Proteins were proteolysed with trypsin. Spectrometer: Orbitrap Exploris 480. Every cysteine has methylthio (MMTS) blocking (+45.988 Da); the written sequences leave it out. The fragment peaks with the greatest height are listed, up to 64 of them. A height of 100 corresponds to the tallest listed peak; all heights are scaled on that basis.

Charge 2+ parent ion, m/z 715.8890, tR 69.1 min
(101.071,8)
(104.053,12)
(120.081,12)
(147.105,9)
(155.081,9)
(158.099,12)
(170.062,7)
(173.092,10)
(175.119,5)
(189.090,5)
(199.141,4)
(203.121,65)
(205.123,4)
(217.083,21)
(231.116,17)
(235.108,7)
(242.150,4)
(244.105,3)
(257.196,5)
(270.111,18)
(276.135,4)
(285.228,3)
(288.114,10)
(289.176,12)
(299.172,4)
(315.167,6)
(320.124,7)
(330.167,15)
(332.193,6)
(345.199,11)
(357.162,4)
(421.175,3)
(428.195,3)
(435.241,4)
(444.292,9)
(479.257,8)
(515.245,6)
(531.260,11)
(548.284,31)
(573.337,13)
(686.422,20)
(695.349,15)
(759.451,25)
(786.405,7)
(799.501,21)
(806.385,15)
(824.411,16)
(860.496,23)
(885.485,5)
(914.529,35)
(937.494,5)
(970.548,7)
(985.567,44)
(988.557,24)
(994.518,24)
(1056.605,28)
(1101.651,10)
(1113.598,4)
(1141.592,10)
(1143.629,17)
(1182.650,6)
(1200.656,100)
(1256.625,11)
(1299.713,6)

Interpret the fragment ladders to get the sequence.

Precursor m/z 715.8890, charge 2+, neutral mass 1429.763 Da.

y ladder from the C-terminus, baseline water + proton = 19.018:
y1 175.119: +156.101 = R
y 444.292: +269.173 = a gap (could be L/I + R, in either order)
y 573.337: +129.045 = E
y 686.422: +113.085 = L/I
y 799.501: +113.079 = L/I
y 914.529: +115.028 = D
y 985.567: +71.038 = A
y 1056.605: +71.038 = A
y 1143.629: +87.024 = S
y 1200.656: +57.027 = G
y 1299.713: +99.057 = V
Last y ion to MH+: 131.06 = M

What the steps support is MVGSAADLLE(269.173 Da)R; they leave the rest open. Leu and Ile weigh the same, so both are written L.

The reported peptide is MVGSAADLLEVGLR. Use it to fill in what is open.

Gap 269.173 -> VGL (269.174)
Total: 1429.760 Da calculated, 1429.763 Da from the precursor.

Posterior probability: 99%
Peak labels: 104.053 = imm M | 175.119 = y(1) | 203.121 = a(2) | 231.116 = b(2) | 315.167 = internal-VGSA | 357.162 = b(4)-H2O | 428.195 = b(5)-H2O | 444.292 = y(4) | 573.337 = y(5) | 686.422 = y(6) | 799.501 = y(7) | 914.529 = y(8) | 985.567 = y(9) | 1056.605 = y(10) | 1143.629 = y(11) | 1182.650 = y(12)-H2O | 1200.656 = y(12) | 1299.713 = y(13)